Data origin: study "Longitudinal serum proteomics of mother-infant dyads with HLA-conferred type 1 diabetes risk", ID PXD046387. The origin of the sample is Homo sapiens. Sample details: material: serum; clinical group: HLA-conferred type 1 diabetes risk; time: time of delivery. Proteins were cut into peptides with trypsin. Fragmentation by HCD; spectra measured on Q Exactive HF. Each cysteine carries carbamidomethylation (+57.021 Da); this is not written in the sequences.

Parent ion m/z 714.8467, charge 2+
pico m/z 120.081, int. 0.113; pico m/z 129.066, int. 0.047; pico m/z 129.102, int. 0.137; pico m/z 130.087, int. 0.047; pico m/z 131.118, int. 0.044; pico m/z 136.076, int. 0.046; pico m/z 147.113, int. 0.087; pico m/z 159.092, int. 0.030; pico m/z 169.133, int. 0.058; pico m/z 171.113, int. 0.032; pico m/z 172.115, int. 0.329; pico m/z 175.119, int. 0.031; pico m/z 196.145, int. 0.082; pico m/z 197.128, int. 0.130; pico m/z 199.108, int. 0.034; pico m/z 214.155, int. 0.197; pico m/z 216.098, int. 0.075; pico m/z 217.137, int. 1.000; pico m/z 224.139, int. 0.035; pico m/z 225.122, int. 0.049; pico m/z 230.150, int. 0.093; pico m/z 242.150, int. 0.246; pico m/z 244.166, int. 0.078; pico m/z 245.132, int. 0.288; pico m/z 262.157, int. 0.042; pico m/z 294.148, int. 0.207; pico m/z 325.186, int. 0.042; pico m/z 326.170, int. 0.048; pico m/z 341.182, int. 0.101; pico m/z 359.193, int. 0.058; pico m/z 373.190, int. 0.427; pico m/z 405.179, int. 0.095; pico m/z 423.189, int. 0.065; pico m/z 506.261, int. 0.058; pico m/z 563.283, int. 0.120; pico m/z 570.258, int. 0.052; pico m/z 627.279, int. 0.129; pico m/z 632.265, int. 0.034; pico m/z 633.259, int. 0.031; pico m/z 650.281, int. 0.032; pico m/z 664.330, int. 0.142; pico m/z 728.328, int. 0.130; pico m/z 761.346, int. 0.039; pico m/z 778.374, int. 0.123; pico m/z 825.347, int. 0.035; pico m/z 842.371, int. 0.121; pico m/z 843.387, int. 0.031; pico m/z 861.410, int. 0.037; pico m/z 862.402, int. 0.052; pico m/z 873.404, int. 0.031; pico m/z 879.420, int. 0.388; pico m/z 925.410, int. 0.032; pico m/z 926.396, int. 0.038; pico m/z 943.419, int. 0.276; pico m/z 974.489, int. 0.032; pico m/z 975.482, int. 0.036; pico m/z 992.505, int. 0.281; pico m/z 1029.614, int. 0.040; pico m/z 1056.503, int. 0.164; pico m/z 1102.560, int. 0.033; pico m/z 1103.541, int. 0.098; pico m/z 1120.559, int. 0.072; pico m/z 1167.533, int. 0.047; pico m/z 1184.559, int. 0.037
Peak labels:
y1 147.113
y2 294.148
y3 423.189
y4 570.258
y5 627.279
y6 728.328
y7 842.371
y8 943.419
y9 1056.503
y10 1184.559
b2 245.132
b3 373.190
y1-H2O 129.102
y1-NH3 130.087
y2-CH4SO 230.150
y3-CH4SO 359.193
y3-H2O 405.179
y4-CH4SO 506.261
y5-CH4SO 563.283
y6-CH4SO 664.330
y7-CH4SO 778.374
y7-NH3 825.347
y8-CH4SO 879.420
y8-H2O 925.410
y8-NH3 926.396
y9-CH4SO 992.505
y10-CH4SO 1120.559
y10-NH3 1167.533
a2 217.137
LQ-CO internal 214.155
TN internal 216.098
LQ internal 242.150
imm F 120.081
Sequence: MLQITNTGFEM(+15.99)K [confident, 99%]
Explained intensity: 75%; Bond coverage: 10 of 11; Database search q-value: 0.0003